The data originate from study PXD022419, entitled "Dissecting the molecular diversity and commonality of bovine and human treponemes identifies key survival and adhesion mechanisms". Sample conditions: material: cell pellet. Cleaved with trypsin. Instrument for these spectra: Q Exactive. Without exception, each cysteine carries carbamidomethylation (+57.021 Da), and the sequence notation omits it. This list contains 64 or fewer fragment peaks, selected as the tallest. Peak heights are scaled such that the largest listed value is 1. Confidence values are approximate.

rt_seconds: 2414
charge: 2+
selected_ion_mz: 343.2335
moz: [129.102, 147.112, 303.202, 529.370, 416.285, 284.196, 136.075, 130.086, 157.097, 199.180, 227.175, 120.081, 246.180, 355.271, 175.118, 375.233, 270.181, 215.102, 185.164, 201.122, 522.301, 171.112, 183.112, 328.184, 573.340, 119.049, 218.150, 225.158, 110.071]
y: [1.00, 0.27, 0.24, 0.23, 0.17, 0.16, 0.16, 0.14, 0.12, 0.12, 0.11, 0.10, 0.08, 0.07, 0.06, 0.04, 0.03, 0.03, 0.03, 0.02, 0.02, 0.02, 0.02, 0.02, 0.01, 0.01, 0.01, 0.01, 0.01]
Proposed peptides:
#1 GVIIGVK, fair, 80%
#2 GVLLGVK, speculative, 15%
Leucine and isoleucine cannot be told apart here.
Annotated peaks for the leading candidate: {"a2+": 129.102, "y1-NH3+": 130.086, "y1+": 147.112, "b2+": 157.097, "IG internal": 171.112, "II-CO internal": 199.180, "II internal": 227.175, "y2+": 246.180, "b3+": 270.181, "IIG internal": 284.196, "y3+": 303.202, "y4+": 416.285, "y5+": 529.370}